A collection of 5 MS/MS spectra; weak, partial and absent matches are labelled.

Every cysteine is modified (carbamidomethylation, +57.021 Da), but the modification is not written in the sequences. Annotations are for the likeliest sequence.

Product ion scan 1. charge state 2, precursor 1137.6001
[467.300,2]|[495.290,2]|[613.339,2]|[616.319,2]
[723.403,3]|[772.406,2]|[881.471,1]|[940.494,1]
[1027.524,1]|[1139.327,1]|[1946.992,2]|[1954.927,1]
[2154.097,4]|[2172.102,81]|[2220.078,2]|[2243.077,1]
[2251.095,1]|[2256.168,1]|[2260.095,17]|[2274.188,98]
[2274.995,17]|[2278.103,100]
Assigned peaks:
* 613.339 = y5
* 940.494 = b17-H2O^2
* 2274.188 = parent
Proposed sequence: GILMNEEVLGNQIHLHVTTR
ID confidence: low

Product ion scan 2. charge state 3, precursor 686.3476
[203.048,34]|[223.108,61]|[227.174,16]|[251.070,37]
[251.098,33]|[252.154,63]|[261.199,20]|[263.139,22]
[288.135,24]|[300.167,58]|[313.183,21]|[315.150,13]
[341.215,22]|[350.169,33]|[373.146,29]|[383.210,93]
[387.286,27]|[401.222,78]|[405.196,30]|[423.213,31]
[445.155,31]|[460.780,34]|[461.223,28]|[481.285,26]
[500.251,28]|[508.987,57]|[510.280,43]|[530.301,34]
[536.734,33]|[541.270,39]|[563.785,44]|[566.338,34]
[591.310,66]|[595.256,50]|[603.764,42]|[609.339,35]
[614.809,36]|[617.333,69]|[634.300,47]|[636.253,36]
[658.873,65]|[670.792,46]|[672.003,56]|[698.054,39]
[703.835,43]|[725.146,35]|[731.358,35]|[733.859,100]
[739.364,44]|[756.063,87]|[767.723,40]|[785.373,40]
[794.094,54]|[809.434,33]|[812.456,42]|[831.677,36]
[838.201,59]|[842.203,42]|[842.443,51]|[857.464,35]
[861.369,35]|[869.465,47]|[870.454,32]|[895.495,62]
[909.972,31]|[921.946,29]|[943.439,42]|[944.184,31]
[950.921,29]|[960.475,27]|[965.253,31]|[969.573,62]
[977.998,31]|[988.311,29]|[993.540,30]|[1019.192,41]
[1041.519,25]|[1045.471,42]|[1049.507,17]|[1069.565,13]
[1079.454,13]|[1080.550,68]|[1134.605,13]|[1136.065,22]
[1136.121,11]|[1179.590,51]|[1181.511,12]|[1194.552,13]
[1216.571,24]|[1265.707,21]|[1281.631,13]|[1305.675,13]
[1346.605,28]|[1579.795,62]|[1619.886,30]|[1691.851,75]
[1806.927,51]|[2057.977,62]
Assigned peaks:
* 223.108 = a2
* 251.098 = b2
* 350.169 = b3
* 591.310 = b5
* 609.339 = y4
* 733.859 = y11^2
* 960.475 = b8-NH3
* 1179.590 = y9
* 1579.795 = y12
* 1806.927 = y14
Proposed sequence: SYVQLWTVGNYHWYLK
ID confidence: fairly high
Elemental formula: C101H137N23O24; Taxon: Mus musculus

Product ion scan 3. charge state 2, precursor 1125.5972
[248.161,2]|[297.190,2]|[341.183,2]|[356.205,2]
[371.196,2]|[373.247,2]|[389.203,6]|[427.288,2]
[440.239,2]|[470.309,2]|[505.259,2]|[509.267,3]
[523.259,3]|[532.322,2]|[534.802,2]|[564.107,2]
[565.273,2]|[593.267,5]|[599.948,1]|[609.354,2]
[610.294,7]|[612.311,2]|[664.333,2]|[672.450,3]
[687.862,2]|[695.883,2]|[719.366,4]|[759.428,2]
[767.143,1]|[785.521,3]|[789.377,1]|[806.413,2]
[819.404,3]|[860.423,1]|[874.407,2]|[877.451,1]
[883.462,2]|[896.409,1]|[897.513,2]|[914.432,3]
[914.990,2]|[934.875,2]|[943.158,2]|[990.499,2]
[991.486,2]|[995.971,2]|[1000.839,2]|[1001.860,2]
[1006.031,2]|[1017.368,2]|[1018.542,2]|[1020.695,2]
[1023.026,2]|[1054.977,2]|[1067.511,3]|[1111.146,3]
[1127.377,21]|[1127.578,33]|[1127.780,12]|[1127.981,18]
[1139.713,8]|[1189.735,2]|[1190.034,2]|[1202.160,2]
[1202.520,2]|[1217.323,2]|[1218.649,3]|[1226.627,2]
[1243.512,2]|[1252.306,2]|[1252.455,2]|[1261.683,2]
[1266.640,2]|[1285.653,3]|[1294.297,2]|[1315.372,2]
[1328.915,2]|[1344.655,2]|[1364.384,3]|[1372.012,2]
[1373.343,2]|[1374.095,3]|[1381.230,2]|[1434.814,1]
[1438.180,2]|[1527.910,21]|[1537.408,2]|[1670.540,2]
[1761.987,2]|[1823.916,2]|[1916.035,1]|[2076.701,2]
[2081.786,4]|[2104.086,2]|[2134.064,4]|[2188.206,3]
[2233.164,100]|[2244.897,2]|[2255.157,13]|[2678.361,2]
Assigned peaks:
* 248.161 = y2
* 509.267 = y4
* 523.259 = b5
* 593.267 = b6-NH3
* 610.294 = b6
* 806.413 = b8
* 819.404 = y6
* 860.423 = b9-NH3
* 877.451 = b9
* 2104.086 = b19
Proposed sequence: QLGSHSPVALLNTLFYFNTK
ID confidence: fairly high
Elemental formula: C105H160N26O29; Taxon: Mus musculus

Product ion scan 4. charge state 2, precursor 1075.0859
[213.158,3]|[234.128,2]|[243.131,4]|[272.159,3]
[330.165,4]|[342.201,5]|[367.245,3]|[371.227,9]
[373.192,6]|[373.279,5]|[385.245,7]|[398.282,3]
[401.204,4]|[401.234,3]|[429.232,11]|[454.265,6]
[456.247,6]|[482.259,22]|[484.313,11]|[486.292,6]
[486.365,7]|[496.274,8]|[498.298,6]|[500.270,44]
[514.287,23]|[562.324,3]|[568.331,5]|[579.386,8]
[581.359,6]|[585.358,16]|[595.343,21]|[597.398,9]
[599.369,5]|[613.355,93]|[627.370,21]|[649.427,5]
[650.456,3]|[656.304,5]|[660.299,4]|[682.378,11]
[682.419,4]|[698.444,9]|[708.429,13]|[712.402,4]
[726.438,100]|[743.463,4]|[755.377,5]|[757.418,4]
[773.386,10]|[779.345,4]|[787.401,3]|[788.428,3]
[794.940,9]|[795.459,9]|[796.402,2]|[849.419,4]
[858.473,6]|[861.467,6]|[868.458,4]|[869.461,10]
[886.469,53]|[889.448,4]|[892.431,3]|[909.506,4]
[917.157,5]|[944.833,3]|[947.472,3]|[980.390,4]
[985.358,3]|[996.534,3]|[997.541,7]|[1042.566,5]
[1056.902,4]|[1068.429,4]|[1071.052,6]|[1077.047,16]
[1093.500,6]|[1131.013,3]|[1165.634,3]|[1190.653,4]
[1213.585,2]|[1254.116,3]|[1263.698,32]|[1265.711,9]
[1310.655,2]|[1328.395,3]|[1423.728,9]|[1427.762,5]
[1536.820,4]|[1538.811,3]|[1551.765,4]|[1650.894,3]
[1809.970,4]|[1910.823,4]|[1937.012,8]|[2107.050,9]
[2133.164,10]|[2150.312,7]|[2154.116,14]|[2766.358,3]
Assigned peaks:
* 213.158 = b2
* 243.131 = int(LE)
* 272.159 = int(SAL)
* 330.165 = int(LES)
* 342.201 = b3
* 373.279 = y3
* 385.245 = int(SALL)
* 401.204 = int(LESA)
* 429.232 = b4
* 482.259 = b5-H2O
* 486.365 = y4
* 500.270 = b5
* 585.358 = a6
* 595.343 = b6-H2O
* 613.355 = b6
* 649.427 = y5
* 698.444 = a7
* 708.429 = b7-H2O
* 726.438 = b7
* 858.473 = a8
* 868.458 = b8-H2O
* 886.469 = b8
* 909.506 = y7
* 996.534 = y8
* 1263.698 = y11
* 1423.728 = y12
* 1536.820 = y13
* 1937.012 = y17
Proposed sequence: VLESALLCPVASMEYILLK
ID confidence: high
Elemental formula: C98H165N21O28S2; Taxon: Mus musculus

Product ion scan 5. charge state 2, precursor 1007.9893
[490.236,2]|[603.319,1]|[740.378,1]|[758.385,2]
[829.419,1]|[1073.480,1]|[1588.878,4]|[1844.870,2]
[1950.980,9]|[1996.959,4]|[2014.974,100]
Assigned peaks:
* 490.236 = y4
* 603.319 = y5
* 740.378 = y6
* 758.385 = b7
* 829.419 = b8
* 1073.480 = y9
* 1844.870 = y16
* 2014.974 = parent
Proposed sequence: VALCSQVALGM(+15.99)EHLSNNR
ID confidence: fairly high
Elemental formula: C82H139N27O28S2; Taxon: Mus musculus

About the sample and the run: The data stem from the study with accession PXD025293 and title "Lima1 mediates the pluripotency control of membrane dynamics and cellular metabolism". Species of origin: Mus musculus. Enzyme used for proteolysis: trypsin. The mass spectrometer used for acquisition was timsTOF Pro. Charge deconvolution was applied to those fragments whose charge was readable.